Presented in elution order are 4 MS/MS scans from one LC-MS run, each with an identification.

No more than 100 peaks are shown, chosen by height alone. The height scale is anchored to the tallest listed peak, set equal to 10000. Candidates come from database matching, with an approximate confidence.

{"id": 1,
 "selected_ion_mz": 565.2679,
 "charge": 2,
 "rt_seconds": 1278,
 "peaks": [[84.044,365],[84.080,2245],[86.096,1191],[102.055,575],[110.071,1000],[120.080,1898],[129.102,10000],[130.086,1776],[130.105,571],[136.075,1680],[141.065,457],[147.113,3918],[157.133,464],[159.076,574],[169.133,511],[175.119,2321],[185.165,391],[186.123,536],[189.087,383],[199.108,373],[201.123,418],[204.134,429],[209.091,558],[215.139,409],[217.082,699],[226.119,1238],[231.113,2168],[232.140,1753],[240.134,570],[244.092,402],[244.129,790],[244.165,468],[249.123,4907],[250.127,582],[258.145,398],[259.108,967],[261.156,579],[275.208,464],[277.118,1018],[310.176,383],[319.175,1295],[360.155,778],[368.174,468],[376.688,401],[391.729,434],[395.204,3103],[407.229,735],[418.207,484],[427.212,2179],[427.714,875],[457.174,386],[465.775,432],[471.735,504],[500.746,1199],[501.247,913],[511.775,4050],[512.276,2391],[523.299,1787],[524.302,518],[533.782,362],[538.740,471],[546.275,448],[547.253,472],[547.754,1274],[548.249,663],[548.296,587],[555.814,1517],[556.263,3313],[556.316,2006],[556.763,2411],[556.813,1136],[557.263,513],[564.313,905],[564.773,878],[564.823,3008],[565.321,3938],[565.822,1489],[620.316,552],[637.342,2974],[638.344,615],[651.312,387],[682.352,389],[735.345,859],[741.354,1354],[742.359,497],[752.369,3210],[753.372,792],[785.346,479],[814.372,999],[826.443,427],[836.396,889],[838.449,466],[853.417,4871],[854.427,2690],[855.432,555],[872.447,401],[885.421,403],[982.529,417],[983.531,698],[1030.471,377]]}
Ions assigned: 175.119 is y1 +R, 232.140 is y2 +G, 395.204 is y3 +Y, 523.299 is y4 +K, 637.342 is y5 +N, 319.175 is y5 2+, 752.369 is y6 +D, 376.688 is y6 2+, 853.417 is y7 +T, 427.212 is y7 2+, 500.746 is y8 2+ +F, 277.118 is b2 +EF, 620.316 is y5-NH3, 836.396 is y7-NH3, 418.207 is y7-H2O 2+, 259.108 is b2-H2O, 360.155 is b3-H2O, 102.055 is a1, 249.123 is a2, 556.263 is parent-H2O 2+, 189.087 is int TD-CO, 217.082 is int TD, 84.044 is imm(E-H2O), 84.080 is imm(K-NH3), 120.080 is imm(F), 136.075 is imm(Y), 250.127 is a2 isotope, 427.714 is y7 2+ isotope, 501.247 is y8 2+ isotope, 524.302 is y4 isotope, 556.763 is parent-H2O 2+ isotope, 557.263 is parent-H2O 2+ 2nd isotope, 638.344 is y5 isotope, 753.372 is y6 isotope, 854.427 is y7 isotope, 855.432 is y7 2nd isotope
Proposed peptide: EFTDNKYGR
Conf.: confident
Calculated mass: 1128.5200 Da
Error: +1.1 ppm
Stretches of unproven order: none

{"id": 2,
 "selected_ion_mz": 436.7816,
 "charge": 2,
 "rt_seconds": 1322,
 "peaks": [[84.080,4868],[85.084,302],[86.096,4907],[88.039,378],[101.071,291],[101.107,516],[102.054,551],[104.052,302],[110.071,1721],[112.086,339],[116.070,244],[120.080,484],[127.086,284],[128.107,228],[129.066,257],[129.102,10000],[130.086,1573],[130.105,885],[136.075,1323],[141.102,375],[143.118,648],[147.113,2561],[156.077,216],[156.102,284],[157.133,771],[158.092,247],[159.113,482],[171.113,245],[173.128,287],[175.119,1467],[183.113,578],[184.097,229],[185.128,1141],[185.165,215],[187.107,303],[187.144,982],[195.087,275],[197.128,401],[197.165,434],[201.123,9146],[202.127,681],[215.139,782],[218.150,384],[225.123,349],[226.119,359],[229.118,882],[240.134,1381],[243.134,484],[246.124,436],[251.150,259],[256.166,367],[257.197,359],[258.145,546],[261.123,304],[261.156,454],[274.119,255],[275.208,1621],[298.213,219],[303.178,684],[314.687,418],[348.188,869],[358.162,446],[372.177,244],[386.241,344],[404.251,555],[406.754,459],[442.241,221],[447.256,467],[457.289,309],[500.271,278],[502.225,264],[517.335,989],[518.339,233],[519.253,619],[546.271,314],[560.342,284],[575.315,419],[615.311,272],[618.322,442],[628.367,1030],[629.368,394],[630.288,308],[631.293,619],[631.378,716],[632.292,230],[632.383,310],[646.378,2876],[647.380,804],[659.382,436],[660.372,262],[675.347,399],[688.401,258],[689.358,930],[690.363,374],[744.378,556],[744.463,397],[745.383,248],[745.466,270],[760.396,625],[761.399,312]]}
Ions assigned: 147.113 is y1 +K, 261.156 is y2 +N, 348.188 is y3 +S, 447.256 is y4 +V, 560.342 is y5 +I, 631.378 is y6 +A, 744.463 is y7 +L, 129.102 is y1-H2O, 130.086 is y1-NH3, 101.107 is a1, 84.080 is imm(K-NH3), 86.096 is imm(L/I), 85.084 is imm(K-NH3) isotope, 130.105 is y1-H2O isotope, 632.383 is y6 isotope, 745.466 is y7 isotope
Proposed peptide: KLAIVSNK
Conf.: confident
Calculated mass: 871.5491 Da
Error: -0.5 ppm
Stretches of unproven order: none
Another precursor seems to contribute: LAAVETNR (2+), giving 175.119 is y1, 185.128 is b2, 256.166 is b3, 519.253 is y4, 618.322 is y5, 689.358 is y6, 760.396 is y7

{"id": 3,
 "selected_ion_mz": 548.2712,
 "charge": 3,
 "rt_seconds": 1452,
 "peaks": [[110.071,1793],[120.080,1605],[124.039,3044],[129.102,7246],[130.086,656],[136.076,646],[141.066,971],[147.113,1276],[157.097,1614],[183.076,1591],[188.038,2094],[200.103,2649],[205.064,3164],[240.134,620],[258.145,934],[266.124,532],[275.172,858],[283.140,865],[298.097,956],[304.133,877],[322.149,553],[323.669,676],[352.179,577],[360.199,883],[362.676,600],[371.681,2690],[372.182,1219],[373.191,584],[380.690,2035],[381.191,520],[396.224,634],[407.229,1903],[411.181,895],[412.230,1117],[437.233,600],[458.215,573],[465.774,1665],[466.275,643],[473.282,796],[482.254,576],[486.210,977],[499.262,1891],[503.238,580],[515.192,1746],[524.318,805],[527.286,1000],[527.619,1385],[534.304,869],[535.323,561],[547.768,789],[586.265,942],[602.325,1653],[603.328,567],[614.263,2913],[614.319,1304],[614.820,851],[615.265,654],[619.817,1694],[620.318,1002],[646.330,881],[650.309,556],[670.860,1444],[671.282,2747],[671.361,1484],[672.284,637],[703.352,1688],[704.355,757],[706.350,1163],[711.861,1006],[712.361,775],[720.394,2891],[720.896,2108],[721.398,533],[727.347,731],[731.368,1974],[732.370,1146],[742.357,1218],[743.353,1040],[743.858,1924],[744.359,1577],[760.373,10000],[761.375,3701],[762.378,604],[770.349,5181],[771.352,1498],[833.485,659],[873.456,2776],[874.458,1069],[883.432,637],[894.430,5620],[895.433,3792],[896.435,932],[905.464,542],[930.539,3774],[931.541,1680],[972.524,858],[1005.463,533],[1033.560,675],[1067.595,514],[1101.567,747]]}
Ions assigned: 147.113 is y1 +K, 275.172 is y2 +Q, 412.230 is y3 +H, 499.262 is y4 +S, 646.330 is y5 +F, 323.669 is y5 2+, 703.352 is y6 +G, 352.179 is y6 2+, 760.373 is y7 +G, 380.690 is y7 2+, 873.456 is y8 +I, 437.233 is y8 2+, 972.524 is y9 +V, 1101.567 is y10 +E, 619.817 is y11 2+ +H, 743.858 is y13 2+ +TM[Oxidation], 157.097 is b2 +GV, 258.145 is b3 +T, 671.282 is b6 +M[Oxidation]HE, 770.349 is b7 +V, 883.432 is b8 +I, 130.086 is y1-NH3, 742.357 is y7-H2O, 371.681 is y7-H2O 2+, 711.861 is y13-CH4SO 2+, 240.134 is b3-H2O, 706.350 is b7-CH4SO, 129.102 is a2, 266.124 is int HQ, 515.192 is int TM[Oxidation]HE, 110.071 is imm(H), 120.080 is imm(F), 372.182 is y7-H2O 2+ isotope, 381.191 is y7 2+ isotope, 620.318 is y11 2+ isotope, 672.284 is b6 isotope, 704.355 is y6 isotope, 712.361 is y13-CH4SO 2+ isotope, 744.359 is y13 2+ isotope, 761.375 is y7 isotope, 762.378 is y7 2nd isotope, 771.352 is b7 isotope, 874.458 is y8 isotope
Proposed peptide: GVTM[Oxidation]HEVIGGFSHQK
Conf.: confident
Calculated mass: 1641.7933 Da
Error: -0.9 ppm
Stretches of unproven order: G1-V2
Another precursor seems to contribute: GM[Oxidation]VLC[Carbamidomethyl]HPGQIKPYK (3+), giving 205.064 is b2, 304.133 is b3, 407.229 is y3, 535.323 is y4, 833.485 is y7, 930.539 is y8, 1067.595 is y9

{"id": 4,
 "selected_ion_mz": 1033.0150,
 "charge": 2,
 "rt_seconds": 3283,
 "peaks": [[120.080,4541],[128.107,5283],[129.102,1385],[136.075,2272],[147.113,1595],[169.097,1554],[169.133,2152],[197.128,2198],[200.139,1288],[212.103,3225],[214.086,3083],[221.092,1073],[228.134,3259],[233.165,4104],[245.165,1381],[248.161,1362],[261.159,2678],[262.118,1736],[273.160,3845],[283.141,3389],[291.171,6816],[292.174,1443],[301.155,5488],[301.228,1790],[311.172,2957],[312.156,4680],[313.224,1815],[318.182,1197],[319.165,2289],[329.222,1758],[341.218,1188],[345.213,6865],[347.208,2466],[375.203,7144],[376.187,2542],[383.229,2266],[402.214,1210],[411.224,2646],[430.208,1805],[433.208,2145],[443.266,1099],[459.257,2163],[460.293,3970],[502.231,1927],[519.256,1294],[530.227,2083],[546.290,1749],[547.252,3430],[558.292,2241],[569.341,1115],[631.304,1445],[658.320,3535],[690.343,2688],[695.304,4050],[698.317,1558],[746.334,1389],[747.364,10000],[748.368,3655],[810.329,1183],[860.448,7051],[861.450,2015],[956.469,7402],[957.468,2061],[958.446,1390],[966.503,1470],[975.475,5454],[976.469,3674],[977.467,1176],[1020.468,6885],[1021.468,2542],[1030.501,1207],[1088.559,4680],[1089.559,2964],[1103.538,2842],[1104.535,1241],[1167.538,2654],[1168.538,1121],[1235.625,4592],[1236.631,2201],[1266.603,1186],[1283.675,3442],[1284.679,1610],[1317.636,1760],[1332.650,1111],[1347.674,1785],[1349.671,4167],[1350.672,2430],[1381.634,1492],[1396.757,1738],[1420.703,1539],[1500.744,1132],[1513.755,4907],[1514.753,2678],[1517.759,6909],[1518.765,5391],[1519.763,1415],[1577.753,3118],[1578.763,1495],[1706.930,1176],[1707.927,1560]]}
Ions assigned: 147.113 is y1 +K, 695.304 is y6, 810.329 is y7 +D, 1020.468 is y9 +PI, 1167.538 is y10 +F, 1266.603 is y11 +V, 1381.634 is y12 +D, 1577.753 is y14 +PV, 261.159 is b2 +FL, 318.182 is b3 +G, 375.203 is b4 +G, 129.102 is y1-H2O, 631.304 is y6-CH4SO, 746.334 is y7-CH4SO, 956.469 is y9-CH4SO, 1103.538 is y10-CH4SO, 1317.636 is y12-CH4SO, 1513.755 is y14-CH4SO, 233.165 is a2, 347.208 is a4, 120.080 is imm(F), 957.468 is y9-CH4SO isotope, 1021.468 is y9 isotope, 1104.535 is y10-CH4SO isotope, 1168.538 is y10 isotope, 1514.753 is y14-CH4SO isotope, 1578.763 is y14 isotope
Proposed peptide: FLGGIPVDVFPIDGM[Oxidation]TENK
Conf.: confident
Calculated mass: 2064.0238 Da
Error: -4.0 ppm
Stretches of unproven order: F1-L2, P6-V7, P11-I12, G14-N18

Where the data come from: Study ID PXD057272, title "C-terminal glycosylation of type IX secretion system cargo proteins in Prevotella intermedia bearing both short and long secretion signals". The sample under study is from Prevotella intermedia ATCC 25611 = DSM 20706. The study characterises C-terminal glycosylation and signal cleavage of type IX secretion system cargo proteins in Prevotella intermedia, which carry short or long C-terminal signal domains. Membrane and outer membrane vesicle fractions were partially deglycosylated, separated by SDS-PAGE into gel segments and analysed by LC-MS/MS; culture fluid proteins below 10 kDa were analysed to locate cleavage sites. Sample conditions: strain: ATCC 25611; medium: brain-heart infusion and tryptic soy broth with hemin, vitamin K and cysteine; time: 24 h growth. Proteins were digested with trypsin. Spectra from Orbitrap Fusion Lumos.